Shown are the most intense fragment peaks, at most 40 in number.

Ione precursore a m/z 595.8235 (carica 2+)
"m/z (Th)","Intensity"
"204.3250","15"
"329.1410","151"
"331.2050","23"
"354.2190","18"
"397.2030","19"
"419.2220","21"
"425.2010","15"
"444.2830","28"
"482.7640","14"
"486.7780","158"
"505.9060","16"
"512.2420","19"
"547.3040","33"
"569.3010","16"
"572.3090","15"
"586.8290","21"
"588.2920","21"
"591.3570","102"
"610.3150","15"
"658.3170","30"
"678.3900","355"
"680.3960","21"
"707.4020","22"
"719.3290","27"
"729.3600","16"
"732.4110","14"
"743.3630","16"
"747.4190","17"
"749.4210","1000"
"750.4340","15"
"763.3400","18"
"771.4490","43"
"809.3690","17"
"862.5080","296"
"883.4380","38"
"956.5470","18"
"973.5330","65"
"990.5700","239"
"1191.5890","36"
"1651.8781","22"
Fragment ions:
331.2050 → y3 +VGR
444.2830 → y4 +I
591.3570 → y5 +F
678.3900 → y6 +S
749.4210 → y7 +A
862.5080 → y8 +I
990.5700 → y9 +Q
329.1410 → b3 +AEQ
732.4110 → y7-NH3
973.5330 → y9-NH3
486.7780 → y9-H2O^2+
425.2010 → b4-NH3
729.3600 → b7-H2O
586.8290 → precursor-H2O^2+
What it could be:
* AEQIASFIVGR	0.99
Monoisotopic mass: 1189.6455 Da | Precursor mass error: -11.0 ppm | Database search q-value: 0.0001 | Species: Periconia digitata

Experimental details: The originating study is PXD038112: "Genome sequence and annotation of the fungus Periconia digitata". Sample source (organism): Periconia digitata. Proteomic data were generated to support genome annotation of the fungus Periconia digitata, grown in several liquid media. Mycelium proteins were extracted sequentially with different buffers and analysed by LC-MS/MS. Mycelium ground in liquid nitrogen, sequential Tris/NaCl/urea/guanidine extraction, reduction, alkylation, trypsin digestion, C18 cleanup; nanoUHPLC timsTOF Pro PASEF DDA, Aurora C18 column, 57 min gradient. Conditions of this sample: strain: Y3 (CNCM I-4278); material: mycelium. Cleaved with trypsin. Mass spectrometer used: timsTOF Pro.